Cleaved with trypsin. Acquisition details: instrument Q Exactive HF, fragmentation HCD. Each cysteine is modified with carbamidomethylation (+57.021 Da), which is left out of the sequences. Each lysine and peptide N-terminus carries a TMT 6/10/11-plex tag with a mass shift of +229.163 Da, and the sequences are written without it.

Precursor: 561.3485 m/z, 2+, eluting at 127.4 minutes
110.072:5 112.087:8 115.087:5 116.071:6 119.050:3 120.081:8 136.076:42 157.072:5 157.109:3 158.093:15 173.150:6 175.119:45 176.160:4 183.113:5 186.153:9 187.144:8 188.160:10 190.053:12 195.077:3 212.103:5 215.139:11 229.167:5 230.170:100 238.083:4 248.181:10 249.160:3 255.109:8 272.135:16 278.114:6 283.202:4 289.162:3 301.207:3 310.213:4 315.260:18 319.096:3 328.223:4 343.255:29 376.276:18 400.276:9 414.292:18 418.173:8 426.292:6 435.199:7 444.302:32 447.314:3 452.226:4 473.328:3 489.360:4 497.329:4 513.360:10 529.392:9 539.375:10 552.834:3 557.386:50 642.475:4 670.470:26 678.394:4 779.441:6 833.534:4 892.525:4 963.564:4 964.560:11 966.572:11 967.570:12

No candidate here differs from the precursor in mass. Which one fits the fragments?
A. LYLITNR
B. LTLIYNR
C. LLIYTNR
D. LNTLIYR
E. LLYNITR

The peptide is LTLIYNR (B). Match counts for b and y ions: 5 for A, 10 for B, 5 for C, 3 for D and 3 for E.

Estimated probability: 99%
Fragment ions: 112.087 [immonium R-NH3], 136.076 [immonium Y], 157.109 [y1-H2O], 158.093 [y1-NH3], 175.119 [y1], 187.144 [int(TL-CO)], 215.139 [int(TL)], 230.170 [whole tag], 272.135 [y2-NH3], 278.114 [int(YN)], 289.162 [y2], 310.213 [int(TLI-H2O)], 315.260 [a1], 328.223 [int(TLI)], 343.255 [b1], 426.292 [b2-H2O], 435.199 [y3-NH3], 444.302 [b2], 452.226 [y3], 529.392 [a3], 539.375 [b3-H2O], 552.834 [parent-NH3^2+], 557.386 [b3], 642.475 [a4], 670.470 [b4], 678.394 [y5], 779.441 [y6], 833.534 [b5]